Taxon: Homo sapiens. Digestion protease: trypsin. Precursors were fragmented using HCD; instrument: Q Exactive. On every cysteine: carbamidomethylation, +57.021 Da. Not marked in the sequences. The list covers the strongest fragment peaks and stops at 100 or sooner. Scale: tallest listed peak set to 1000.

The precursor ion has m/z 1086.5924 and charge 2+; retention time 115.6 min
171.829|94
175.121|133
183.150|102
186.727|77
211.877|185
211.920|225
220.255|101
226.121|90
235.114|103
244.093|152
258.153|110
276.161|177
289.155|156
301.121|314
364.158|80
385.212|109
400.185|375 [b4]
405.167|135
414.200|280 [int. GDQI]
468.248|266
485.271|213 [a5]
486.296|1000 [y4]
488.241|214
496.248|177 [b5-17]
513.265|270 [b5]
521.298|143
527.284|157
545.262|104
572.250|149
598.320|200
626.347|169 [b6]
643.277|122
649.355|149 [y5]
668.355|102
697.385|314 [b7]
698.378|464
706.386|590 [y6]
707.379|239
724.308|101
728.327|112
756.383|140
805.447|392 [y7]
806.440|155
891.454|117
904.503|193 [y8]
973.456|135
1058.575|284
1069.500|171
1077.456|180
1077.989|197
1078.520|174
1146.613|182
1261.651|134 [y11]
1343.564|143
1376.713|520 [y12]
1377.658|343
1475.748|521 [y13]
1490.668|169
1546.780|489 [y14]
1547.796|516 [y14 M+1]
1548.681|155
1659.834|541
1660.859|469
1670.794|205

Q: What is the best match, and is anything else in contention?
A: VGDQILAVDDEIVVGYPIEK (almost certain, 99%)

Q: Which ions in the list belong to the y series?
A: y4, y5, y6, y7, y8, y11, y12, y13 and y14.

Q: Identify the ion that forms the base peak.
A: mz=486.296; ion=y4; description=the last 4 residues (PIEK), charge 1+

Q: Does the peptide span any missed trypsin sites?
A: No, none.